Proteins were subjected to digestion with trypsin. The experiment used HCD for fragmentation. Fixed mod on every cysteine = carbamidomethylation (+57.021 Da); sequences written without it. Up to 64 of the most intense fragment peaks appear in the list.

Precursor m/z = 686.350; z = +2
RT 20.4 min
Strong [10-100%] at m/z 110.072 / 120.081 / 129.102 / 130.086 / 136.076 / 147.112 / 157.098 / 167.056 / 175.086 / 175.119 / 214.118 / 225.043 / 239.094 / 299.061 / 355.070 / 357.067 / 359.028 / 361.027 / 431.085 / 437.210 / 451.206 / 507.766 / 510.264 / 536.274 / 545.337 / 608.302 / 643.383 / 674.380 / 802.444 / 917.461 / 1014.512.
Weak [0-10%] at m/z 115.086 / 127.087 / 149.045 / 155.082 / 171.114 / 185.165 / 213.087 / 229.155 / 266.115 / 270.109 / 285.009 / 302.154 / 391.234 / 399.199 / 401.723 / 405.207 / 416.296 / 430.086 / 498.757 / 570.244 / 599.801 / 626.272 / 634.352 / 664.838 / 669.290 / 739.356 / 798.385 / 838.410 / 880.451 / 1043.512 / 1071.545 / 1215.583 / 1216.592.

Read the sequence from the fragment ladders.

Precursor at m/z 686.350 and 2+, hence neutral mass 1370.685 Da.

y-ion ladder, read starting at the C-terminus, from H2O plus a proton (19.018):
y1 175.119: +156.101 = R
y3 416.296: +241.177 = a gap, perhaps K + L/I
y4 545.337: +129.041 = E
y5 674.380: +129.043 = E
y(n) 802.444: +128.064 = a gap, perhaps Q, or A + G
y(n) 917.461: +115.017 = D
y(n) 1014.512: +97.051 = P
y(n) 1071.545: +57.033 = G
y(n) 1215.583: +144.038 = a gap, perhaps G + S
From the last y ion to the whole peptide (MH+): 156.11 = a gap, perhaps R, or G + V

Reading from the N-terminal end, the b series starts at a proton (1.007):
b(n) 157.098: +156.091 = a gap, perhaps R, or G + V
b(n) 214.118: +57.020 = G
b(n) 570.244: +356.126 = an unread stretch

Across the two ladders, b 214.118 to the complement of y 1071.545: 87.04 = S

Putting the steps together: [156.091 Da]GSGPD[128.064 Da]EE[241.177 Da]R. This is not a full sequence.

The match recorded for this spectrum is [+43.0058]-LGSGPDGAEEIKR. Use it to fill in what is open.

156.091: [+43.0058]-L, 156.090 by calculation
128.064: GA, 128.059 by calculation
241.177: IK, 241.179 by calculation
The whole peptide comes to 1370.679 Da, against 1370.685 measured.

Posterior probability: 0.99
Labelled peaks: 175.119 y1; 416.296 y3; 545.337 y4; 674.380 y5; 802.444 y7; 401.723 y7(2+); 917.461 y8; 1014.512 y9; 507.766 y9(2+); 1071.545 y10; 536.274 y10(2+); 1215.583 y12; 608.302 y12(2+); 157.098 b1; 214.118 b2; 570.244 b6; 498.757 y9-H2O(2+); 437.210 b5-H2O; 129.102 a1; 270.109 int. GPD; 1216.592 y12 13C